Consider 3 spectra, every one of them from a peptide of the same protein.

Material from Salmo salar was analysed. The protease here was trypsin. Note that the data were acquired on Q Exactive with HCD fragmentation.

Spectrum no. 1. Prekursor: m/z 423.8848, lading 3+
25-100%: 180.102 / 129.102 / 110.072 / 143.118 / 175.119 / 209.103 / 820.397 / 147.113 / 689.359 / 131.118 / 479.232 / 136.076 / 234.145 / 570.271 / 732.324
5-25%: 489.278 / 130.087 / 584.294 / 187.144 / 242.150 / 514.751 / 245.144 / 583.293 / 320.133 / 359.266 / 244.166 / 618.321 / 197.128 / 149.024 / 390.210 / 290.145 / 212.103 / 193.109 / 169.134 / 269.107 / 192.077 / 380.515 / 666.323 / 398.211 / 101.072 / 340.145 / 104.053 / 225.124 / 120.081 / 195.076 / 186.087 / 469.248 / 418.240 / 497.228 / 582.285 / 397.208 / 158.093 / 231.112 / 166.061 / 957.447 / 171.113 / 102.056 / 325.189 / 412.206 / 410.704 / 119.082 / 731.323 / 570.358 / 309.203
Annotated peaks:
y1 +R: 175.12
y2 +D: 290.15
y3 +K: 418.24
y4 +A: 489.28
y4^2: 245.14
y5 +E: 618.32
y6 +A: 689.36
y7 +M: 820.40
y7^2: 410.70
y8^2 +H: 479.23
y9^2 +A: 514.75
b2 +LQ: 242.15
y1-17: 158.09
y10-17^2: 570.27
b2-17: 225.12
int. AHM: 340.15
imm. Q: 101.07
imm. E: 102.06
imm. M: 104.05
imm. H: 110.07
Proposed peptide: LQAHMAEAKDR
ID confidence: 99%

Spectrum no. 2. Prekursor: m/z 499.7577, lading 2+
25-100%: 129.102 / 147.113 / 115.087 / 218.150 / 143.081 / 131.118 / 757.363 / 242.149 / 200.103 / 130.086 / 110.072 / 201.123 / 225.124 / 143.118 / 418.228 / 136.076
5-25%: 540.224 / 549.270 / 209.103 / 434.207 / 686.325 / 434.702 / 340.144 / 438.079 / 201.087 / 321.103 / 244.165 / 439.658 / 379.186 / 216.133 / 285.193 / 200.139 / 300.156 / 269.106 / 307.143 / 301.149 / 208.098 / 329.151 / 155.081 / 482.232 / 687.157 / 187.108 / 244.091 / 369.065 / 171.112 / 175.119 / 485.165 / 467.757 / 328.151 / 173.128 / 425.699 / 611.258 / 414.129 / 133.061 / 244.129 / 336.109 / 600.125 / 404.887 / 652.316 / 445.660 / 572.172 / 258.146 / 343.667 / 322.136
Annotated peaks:
y1 +K: 147.11
y2 +A: 218.15
y4 +AE: 418.23
y5 +M: 549.27
y6 +H: 686.33
y6^2: 343.67
y7 +A: 757.36
y7^2: 379.19
b2 +LQ: 242.15
b6: 652.32
y1-18: 129.10
y1-17: 130.09
y2-18: 200.14
y2-17: 201.12
y8-18^2: 434.21
y8-17^2: 434.70
b2-17: 225.12
a3: 285.19
int. AHM: 340.14
imm. H: 110.07
Proposed peptide: LQAHMAEAK
ID confidence: 99%

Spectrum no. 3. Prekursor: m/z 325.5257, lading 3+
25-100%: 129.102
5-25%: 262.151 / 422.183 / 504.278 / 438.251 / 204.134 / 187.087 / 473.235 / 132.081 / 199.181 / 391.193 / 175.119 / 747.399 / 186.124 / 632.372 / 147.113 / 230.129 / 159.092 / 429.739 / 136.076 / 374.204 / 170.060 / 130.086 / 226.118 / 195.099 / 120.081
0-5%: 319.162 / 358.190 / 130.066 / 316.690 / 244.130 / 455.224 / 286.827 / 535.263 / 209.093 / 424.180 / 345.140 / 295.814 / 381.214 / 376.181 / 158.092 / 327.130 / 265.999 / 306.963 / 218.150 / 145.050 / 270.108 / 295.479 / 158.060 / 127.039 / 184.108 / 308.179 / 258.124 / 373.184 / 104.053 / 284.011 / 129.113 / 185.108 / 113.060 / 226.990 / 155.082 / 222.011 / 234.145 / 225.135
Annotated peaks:
y1 +R: 175.12
y2 +S: 262.15
y3 +E: 391.19
y4 +L: 504.28
y5 +K: 632.37
y5^2: 316.69
y6 +D: 747.40
y6^2: 374.20
y7^2 +K: 438.25
y1-17: 158.09
y3-18: 373.18
y4-17^2: 244.13
y5-17^2: 308.18
y7-17^2: 429.74
imm. R: 129.11
Proposed peptide: VKDKLESR
ID confidence: 99%

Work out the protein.
Apolipoprotein Ea (apoea, A0A1S3M355).

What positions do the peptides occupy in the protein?
LQAHMAEAK (109-117), LQAHMAEAKDR (109-119), VKDKLESR (215-222).

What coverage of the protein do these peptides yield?
The peptides cover 19 of the 270 residues, i.e. 7%.